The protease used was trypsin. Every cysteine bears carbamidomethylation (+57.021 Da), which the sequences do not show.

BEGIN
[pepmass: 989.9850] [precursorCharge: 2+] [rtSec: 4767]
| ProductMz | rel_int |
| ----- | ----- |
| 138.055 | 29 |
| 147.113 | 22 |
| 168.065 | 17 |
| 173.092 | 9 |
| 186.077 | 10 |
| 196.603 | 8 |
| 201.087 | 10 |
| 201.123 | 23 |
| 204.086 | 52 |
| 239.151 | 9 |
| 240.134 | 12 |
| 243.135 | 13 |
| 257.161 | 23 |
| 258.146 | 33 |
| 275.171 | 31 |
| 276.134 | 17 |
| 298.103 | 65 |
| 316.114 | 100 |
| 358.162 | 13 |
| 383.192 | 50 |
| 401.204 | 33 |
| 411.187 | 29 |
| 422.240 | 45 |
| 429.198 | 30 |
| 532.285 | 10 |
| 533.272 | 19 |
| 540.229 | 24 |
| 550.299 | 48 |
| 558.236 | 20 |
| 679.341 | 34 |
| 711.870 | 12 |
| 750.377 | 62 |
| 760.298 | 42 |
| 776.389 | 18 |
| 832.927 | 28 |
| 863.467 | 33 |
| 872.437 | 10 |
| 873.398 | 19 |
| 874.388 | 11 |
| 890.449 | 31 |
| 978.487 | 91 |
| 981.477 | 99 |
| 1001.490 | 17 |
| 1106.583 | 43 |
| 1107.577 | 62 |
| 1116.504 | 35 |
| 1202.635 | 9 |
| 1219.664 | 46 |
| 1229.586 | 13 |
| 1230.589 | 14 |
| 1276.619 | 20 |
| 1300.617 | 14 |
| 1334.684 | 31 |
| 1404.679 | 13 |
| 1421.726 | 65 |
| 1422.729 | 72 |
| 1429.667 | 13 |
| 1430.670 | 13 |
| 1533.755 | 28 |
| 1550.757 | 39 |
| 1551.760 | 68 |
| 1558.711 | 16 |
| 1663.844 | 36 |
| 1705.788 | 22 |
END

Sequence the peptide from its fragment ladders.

The precursor's neutral mass is 1977.955 Da, given m/z 989.9850 and charge 2+.

y ions: C-terminus first, starting mass water plus a proton (19.018):
y1 147.113: +128.095 = K
y2 275.171: +128.058 = Q
y3 422.240: +147.069 = F
y4 550.299: +128.059 = Q
y5 679.341: +129.042 = E
y6 750.377: +71.036 = A
y7 863.467: +113.090 = L/I
y8 978.487: +115.020 = D
y9 1106.583: +128.096 = K
y10 1219.664: +113.081 = L/I
y11 1334.684: +115.020 = D
y12 1421.726: +87.042 = S
y13 1550.757: +129.031 = E
y14 1663.844: +113.087 = L/I
Whole peptide (MH+) minus the last y ion: 315.12 = a gap, perhaps E + W

The b ladder begins at 1.007 (a proton) and is read from the N-terminus:
b2 201.087: +200.080 = a gap, perhaps A + E
b3 316.114: +115.027 = D
b4 429.198: +113.084 = L/I
b5 558.236: +129.038 = E
b7 760.298: +202.062 = a gap, perhaps A + M, or D + S
b 1116.504: +356.206 = residues left unassigned
b 1229.586: +113.082 = L/I
b 1300.617: +71.031 = A
b 1429.667: +129.050 = E

Sequence with mass gaps: [200.080 Da]DLESDLKDLAEQFQK. Leu and Ile weigh the same, so both are written L.

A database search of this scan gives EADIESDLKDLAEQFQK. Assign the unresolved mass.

EA weighs 200.080, for the gap of 200.080.
Its calculated mass is 1977.953 Da, and the precursor gives 1977.955.

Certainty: 99%
Peak identities: y1 at 147.113, y2 at 275.171, y3 at 422.240, y4 at 550.299, y5 at 679.341, y6 at 750.377, y7 at 863.467, y8 at 978.487, y9 at 1106.583, y10 at 1219.664, y11 at 1334.684, y12 at 1421.726, y13 at 1550.757, y14 at 1663.844, b2 at 201.087, b3 at 316.114, b4 at 429.198, b5 at 558.236, b7 at 760.298, b10 at 1116.504, b11 at 1229.586, b12 at 1300.617, b13 at 1429.667, y2-H2O at 257.161, y2-NH3 at 258.146, y4-H2O at 532.285, y4-NH3 at 533.272, y10-NH3 at 1202.635, y13-NH3 at 1533.755, b3-H2O at 298.103, b4-H2O at 411.187, b5-H2O at 540.229, a2 at 173.092, a4 at 401.204, precursor-NH3 2+ at 981.477, internal-IE at 243.135, internal-QF at 276.134, internal-DIE at 358.162, b11 isotope at 1230.589, y12 isotope at 1422.729, b13 isotope at 1430.670, y13 isotope at 1551.760